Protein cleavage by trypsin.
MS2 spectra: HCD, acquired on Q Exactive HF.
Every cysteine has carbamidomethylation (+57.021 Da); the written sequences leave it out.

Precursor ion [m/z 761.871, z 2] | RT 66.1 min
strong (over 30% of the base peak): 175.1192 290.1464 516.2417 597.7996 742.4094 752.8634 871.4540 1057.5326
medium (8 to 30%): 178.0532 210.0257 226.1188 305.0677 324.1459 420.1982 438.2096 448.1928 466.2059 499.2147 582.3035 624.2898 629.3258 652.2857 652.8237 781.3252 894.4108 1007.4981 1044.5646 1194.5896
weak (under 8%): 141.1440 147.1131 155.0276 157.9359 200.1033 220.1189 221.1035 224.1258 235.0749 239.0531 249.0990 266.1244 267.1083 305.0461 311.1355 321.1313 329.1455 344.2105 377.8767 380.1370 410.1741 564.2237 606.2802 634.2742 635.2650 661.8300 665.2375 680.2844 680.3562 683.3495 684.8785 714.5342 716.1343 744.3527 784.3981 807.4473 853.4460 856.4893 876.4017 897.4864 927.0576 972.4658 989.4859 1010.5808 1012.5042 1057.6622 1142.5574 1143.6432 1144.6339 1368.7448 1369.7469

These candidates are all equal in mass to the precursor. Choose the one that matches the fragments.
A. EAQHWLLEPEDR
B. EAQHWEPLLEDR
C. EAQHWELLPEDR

Answer: C
Matched fragment ions of the b and y series: 12 for A, 12 for B and 16 for C.

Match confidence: almost certain, 99%
Annotation: 175.1192 [y1 +R] | 290.1464 [y2 +D] | 516.2417 [y4 +PE] | 629.3258 [y5 +L] | 742.4094 [y6 +L] | 871.4540 [y7 +E] | 1057.5326 [y8 +W] | 1194.5896 [y9 +H] | 597.7996 [y9^2] | 661.8300 [y10^2 +Q] | 329.1455 [b3 +EAQ] | 466.2059 [b4 +H] | 652.2857 [b5 +W] | 781.3252 [b6 +E] | 894.4108 [b7 +L] | 1007.4981 [b8 +L] | 499.2147 [y4-NH3] | 853.4460 [y7-H2O] | 652.8237 [y10-H2O^2] | 311.1355 [b3-H2O] | 448.1928 [b4-H2O] | 634.2742 [b5-H2O] | 876.4017 [b7-H2O] | 989.4859 [b8-H2O] | 438.2096 [a4] | 624.2898 [a5] | 752.8634 [precursor-H2O^2] | 200.1033 [int(AQ)] | 266.1244 [int(QH)] | 324.1459 [int(HW)]